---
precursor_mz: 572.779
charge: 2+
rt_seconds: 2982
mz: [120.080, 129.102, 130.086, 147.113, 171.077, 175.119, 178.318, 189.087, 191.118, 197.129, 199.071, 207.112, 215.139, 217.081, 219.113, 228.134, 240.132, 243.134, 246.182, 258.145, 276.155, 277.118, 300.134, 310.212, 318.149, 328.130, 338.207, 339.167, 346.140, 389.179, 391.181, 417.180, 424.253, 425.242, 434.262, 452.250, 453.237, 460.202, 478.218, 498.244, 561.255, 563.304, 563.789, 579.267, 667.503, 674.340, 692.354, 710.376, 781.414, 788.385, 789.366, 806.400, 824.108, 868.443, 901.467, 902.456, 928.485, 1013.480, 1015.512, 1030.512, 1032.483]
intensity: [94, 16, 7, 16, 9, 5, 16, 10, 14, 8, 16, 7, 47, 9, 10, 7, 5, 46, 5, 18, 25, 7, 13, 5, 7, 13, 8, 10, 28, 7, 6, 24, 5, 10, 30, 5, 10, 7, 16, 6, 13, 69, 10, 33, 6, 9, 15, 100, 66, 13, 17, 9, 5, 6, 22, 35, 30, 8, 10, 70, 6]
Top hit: ESFAFESTVK, confident
Elemental formula: C52H77N11O18; Calculated monoisotopic mass: 1143.5448 Da; Cleavages seen: 8 of 9; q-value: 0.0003; Source protein: Sugar phosphate phosphatase (AAT19DRAFT_10513, A0A2S9ZZ22); Location: 17-26; Organism: Rhodotorula toruloides; Residues the ladder does not order: S7-T8
Identified fragments: 147.113 (y1+), 246.182 (y2+), 434.262 (y4+), 563.304 (y5+), 710.376 (y6+), 781.414 (y7+), 928.485 (y8+), 1015.512 (y9+), 217.081 (b2+), 129.102 (y1-H2O+), 130.086 (y1-NH3+), 692.354 (y6-H2O+), 199.071 (b2-H2O+), 346.140 (b3-H2O+), 417.180 (b4-H2O+), 189.087 (a2+), 191.118 (int FA-CO), 219.113 (int FA), 277.118 (int FE), 120.080 (immonium F)

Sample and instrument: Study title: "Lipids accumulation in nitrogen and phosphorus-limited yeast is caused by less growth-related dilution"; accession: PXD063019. Species listed for the study: Yarrowia lipolytica and Rhodotorula toruloides. Sample details: strain: IFO0880; material: cells; method: label-free data-dependent acquisition, Orbitrap Fusion Lumos. The peptides come from proteins digested with trypsin. Spectra were acquired by HCD fragmentation.